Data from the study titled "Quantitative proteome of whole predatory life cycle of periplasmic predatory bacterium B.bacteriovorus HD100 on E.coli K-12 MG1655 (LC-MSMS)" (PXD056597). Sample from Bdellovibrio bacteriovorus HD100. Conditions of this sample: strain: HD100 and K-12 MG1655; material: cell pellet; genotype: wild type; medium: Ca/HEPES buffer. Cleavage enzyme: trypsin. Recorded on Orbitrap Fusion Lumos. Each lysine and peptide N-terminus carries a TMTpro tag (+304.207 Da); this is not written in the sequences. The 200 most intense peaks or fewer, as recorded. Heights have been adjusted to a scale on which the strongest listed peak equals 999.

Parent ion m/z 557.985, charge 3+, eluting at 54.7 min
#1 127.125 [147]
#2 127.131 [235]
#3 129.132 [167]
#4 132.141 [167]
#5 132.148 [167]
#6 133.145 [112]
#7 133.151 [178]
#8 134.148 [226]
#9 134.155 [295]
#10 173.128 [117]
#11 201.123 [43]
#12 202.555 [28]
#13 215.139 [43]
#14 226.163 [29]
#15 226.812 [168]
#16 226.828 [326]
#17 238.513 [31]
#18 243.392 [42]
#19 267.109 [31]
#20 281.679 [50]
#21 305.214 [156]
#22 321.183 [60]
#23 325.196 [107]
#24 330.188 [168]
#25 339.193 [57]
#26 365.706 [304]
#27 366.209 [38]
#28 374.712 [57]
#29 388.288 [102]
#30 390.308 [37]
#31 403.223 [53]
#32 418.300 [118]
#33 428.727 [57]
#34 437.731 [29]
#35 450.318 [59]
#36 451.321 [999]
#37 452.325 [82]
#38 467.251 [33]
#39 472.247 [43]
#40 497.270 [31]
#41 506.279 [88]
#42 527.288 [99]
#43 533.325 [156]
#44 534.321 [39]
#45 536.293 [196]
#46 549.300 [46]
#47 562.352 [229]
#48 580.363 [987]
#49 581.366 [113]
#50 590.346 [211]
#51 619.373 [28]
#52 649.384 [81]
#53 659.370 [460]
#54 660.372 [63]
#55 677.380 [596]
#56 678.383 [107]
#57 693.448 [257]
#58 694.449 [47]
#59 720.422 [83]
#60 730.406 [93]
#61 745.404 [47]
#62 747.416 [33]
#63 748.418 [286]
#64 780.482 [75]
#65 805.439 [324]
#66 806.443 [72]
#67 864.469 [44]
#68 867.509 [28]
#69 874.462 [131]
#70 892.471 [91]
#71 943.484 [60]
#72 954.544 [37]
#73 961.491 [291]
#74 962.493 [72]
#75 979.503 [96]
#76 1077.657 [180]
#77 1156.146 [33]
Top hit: LDGSAGSSLEK
Estimated probability: 0.99
Calculated monoisotopic mass: 1670.9336 Da
Share of listed intensity explained: 75%
Bonds covered: 10 of 10
Protein match: Aspartate carbamoyltransferase (pyrB, Q6MPJ8)
Taxon: Bdellovibrio bacteriovorus
Precursor neutral mass: 1670.933 Da
Order not fixed by the main ion series: none
Ion assignments: 127.125 [reporter ion], 127.131 [reporter ion], 129.132 [reporter ion], 132.141 [reporter ion], 132.148 [reporter ion], 133.145 [reporter ion], 133.151 [reporter ion], 134.148 [reporter ion], 134.155 [reporter ion], 173.128 [int SL-CO], 201.123 [int SL], 226.163 [y1 2+], 281.679 [y2-H2O 2+], 305.214 [intact tag], 390.308 [a1], 418.300 [b1], 451.321 [y1], 452.325 [y1 isotope], 533.325 [b2], 562.352 [a3], 580.363 [y2], 581.366 [y2 isotope], 590.346 [b3], 649.384 [a4], 659.370 [b4-H2O], 660.372 [b4-H2O isotope], 677.380 [b4], 678.383 [b4 isotope], 693.448 [y3], 694.449 [y3 isotope], 720.422 [a5], 730.406 [b5-H2O], 748.418 [b5], 780.482 [y4], 805.439 [b6], 806.443 [b6 isotope], 867.509 [y5], 874.462 [b7-H2O], 892.471 [b7], 961.491 [b8-H2O], 962.493 [b8-H2O isotope], 979.503 [b8]